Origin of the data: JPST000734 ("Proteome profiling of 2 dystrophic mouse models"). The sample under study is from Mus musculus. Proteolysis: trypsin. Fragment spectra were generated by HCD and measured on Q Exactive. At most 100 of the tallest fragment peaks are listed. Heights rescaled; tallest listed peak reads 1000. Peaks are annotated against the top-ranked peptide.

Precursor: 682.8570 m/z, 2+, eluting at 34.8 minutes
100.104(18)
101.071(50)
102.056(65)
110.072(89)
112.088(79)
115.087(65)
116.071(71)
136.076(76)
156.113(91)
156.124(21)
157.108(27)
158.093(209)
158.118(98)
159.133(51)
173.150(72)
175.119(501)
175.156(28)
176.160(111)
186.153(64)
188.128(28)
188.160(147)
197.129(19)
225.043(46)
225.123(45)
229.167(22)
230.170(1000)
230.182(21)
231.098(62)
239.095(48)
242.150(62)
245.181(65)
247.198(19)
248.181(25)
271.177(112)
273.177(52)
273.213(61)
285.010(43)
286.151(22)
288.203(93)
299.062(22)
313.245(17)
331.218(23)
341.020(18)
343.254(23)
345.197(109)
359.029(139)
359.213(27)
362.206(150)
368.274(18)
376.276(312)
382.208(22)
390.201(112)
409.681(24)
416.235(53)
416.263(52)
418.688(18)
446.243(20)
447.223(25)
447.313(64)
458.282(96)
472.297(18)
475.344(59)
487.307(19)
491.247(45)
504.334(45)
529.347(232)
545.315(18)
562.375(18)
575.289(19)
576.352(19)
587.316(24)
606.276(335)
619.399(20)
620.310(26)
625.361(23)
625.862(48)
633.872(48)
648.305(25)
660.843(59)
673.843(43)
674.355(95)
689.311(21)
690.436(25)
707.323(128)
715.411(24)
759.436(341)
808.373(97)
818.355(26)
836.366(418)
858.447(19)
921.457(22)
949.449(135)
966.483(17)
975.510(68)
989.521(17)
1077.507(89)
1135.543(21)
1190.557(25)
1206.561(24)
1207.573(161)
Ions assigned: Q immonium 101.071 | E immonium 102.056 | R-NH3 immonium 112.088 | y1-H2O 157.108 | y1-NH3 158.093 | y1 175.119 | intact tag 230.170 | y2-NH3 271.177 | y2 288.203 | a1 362.206 | b1 390.201 | y3 416.263 | b2 491.247 | y4 529.347 | b3 606.276 | b4-H2O 689.311 | b4 707.323 | y6 759.436 | a5 808.373 | b5-H2O 818.355 | b5 836.366 | a6 921.457 | b6 949.449 | y8 975.510 | b7 1077.507
Plausible peptides: {"[+229.1629]-C[+57.0215]TDTELQLR": 0.99}
Modified residues: a TMT 6/10/11-plex tag on the N-terminus and carbamidomethylation on C1 | Formula: C53[13C]4H98N15[15N]O20S | Explained intensity: 55% | Bonds covered: 8 of 8 | Protein: Phosphatidylinositol 3,4,5-trisphosphate-dependent Rac exchanger 1 protein (Prex1, Q69ZK0) | Organism: Mus musculus | Precursor neutral mass: 1363.699 Da | Order not fixed by the main ion series: none